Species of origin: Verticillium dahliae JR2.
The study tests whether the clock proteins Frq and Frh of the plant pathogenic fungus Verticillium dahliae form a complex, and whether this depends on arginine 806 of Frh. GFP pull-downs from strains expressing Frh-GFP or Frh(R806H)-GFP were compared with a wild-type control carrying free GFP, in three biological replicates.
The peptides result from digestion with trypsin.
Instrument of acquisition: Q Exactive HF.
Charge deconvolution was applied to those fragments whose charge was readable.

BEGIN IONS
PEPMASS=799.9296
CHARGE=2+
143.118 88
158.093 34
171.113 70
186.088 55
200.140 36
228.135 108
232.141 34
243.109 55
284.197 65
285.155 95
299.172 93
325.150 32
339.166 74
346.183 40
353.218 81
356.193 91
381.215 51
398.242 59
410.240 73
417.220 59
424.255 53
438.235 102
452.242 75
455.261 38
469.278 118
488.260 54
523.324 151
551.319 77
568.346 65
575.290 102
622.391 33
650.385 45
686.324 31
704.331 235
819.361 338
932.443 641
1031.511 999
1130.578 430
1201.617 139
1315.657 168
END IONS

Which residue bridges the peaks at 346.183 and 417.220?
A residue mass of 71.037, that of alanine (A), matches the observed gap of 71.037.

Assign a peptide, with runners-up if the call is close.
GLLNAVVIDESAANGR [99%]

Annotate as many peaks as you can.
a2 143.118
y1-17 158.093
b2 171.113
int NA 186.088
int LN-28 200.140
int LN 228.135
y2 232.141
int ANG 243.109
b3 284.197
int NAV 285.155
int LNA 299.172
y3 346.183
b4-17 381.215
b4 398.242
y4 417.220
b5 469.278
y5 488.260
b6-17 551.319
b6 568.346
y6 575.290
b7-17 650.385
y7-18 686.324
y7 704.331
y8 819.361
y9 932.443
y10 1031.511
y11 1130.578
y12 1201.617
y13 1315.657

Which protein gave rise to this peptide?
Ornithine aminotransferase (BJF96_g1823, A0A2J8F4Y4), residues 369 to 384.